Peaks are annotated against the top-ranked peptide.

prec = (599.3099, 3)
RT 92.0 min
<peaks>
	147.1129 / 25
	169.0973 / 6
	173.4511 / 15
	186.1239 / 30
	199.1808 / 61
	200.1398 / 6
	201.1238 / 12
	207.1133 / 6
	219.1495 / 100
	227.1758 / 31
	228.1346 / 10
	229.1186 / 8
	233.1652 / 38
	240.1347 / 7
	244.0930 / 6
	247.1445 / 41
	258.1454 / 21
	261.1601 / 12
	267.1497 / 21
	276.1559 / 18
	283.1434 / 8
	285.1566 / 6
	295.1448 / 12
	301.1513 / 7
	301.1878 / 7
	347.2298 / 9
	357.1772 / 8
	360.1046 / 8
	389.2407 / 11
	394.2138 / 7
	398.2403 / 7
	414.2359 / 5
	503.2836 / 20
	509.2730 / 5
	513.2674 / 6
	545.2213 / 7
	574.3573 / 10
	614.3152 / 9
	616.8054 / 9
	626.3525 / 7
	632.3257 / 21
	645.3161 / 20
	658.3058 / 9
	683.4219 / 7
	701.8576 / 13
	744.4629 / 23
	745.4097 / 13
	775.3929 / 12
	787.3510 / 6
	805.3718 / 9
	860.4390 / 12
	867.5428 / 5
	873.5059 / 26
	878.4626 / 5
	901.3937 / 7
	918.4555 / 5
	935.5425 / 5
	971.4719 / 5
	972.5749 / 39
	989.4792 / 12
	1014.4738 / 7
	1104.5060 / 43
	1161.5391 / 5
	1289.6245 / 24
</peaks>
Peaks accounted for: y1 +K 147.1129, y2 +E 276.1559, y3 +L 389.2407, y4 +N 503.2836, y5 +E 632.3257, y6 +I 745.4097, y7 +D 860.4390, y8 +E 989.4792, y9 +D 1104.5060, y10 2+ +K 616.8054, y11 +G 1289.6245, y11 2+ 645.3161, y12 2+ +L 701.8576, y13 2+ +F 775.3929, b2 +VF 247.1445, b3 +F 394.2138, y2-H2O 258.1454, y5-H2O 614.3152, y8-H2O 971.4719, a2 219.1495, int. GK 186.1239, int. NL-CO 200.1398, int. DI-CO 201.1238, int. NL 228.1346, int. DI 229.1186, int. FL-CO 233.1652, int. EN 244.0930, int. FL 261.1601, int. FF-CO 267.1497, int. FF 295.1448, int. GKD 301.1513, int. IEN 357.1772, int. DED 360.1046, int. LGKD 414.2359
Suggested sequence: VFFLGKDEDIENLEK
Conf.: 0.99
Modifications: none | Elemental formula: C82H126N18O27 | Monoisotopic mass: 1794.9040 Da | Mass error: +2.2 ppm | Bonds covered: 13 of 14 | Protein: Cof-like hydrolase (HMPREF0397_0693, D5RBV8) | Organism: Fusobacterium nucleatum | Residues the ladder does not order: V1-F2
Probably co-isolated: IIVEGINIVTK, charge 2, m/z 599.88; its peaks: b2 227.1758, y3 347.2298, y5 574.3573, y7 744.4629, y8 873.5059, y9 972.5749

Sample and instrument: This sample is of Fusobacterium nucleatum subsp. nucleatum ATCC 23726 origin. Sample details: strain: ATCC 23726; material: cells; genome: NZ_CP028109.1. Peptides were generated by digestion with trypsin. Fragmentation: HCD; instrument: Orbitrap Fusion.